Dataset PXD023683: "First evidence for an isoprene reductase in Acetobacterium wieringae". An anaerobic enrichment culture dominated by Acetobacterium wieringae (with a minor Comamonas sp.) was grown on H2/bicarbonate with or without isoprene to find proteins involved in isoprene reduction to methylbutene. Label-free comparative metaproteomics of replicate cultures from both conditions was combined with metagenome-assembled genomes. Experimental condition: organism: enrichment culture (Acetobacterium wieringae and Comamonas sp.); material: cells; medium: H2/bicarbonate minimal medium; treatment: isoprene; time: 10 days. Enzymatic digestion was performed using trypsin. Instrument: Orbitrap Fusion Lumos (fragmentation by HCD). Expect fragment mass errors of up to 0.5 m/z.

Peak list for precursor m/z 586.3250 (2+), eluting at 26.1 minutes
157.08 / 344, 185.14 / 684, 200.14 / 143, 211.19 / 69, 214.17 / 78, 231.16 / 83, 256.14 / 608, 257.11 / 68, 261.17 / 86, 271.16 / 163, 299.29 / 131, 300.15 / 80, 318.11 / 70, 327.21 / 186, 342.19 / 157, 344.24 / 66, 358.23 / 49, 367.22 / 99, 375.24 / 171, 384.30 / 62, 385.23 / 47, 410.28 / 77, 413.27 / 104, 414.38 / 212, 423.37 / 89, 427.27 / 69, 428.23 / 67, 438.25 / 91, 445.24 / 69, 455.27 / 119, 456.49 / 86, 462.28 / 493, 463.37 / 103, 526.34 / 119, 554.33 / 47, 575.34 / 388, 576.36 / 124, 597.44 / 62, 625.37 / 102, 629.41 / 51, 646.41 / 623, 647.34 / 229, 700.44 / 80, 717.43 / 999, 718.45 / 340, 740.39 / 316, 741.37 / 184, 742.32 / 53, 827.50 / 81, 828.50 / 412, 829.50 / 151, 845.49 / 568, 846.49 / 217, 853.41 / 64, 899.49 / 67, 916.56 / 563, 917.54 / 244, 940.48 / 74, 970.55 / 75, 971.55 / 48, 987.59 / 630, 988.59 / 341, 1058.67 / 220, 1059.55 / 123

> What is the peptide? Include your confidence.
LAAAQAALSNNK (0.99)

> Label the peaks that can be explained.
y2 (261.17), y3 (375.24), y4 (462.28), y5 (575.34), y6 (646.41), y7 (717.43), y8 (845.49), y8++ (423.37), y9 (916.56), y10 (987.59), y11 (1058.67), b2 (185.14), b3 (256.14), b4 (327.21), b5 (455.27), b6 (526.34), b7 (597.44), y3-NH3 (358.23), y4-NH3 (445.24), y6-NH3 (629.41), y7-NH3 (700.44), y8-H2O (827.50), y8-NH3 (828.50), y8-H2O++ (414.38), y9-NH3 (899.49), y10-NH3 (970.55), b5-NH3 (438.25), a2 (157.08), a4 (299.29), a5 (427.27), y4 isotope (463.37), y5 isotope (576.36), y6 isotope (647.34), y7 isotope (718.45), y8-NH3 isotope (829.50), y8 isotope (846.49), y9 isotope (917.54), y10-NH3 isotope (971.55), y10 isotope (988.59), y11 isotope (1059.55)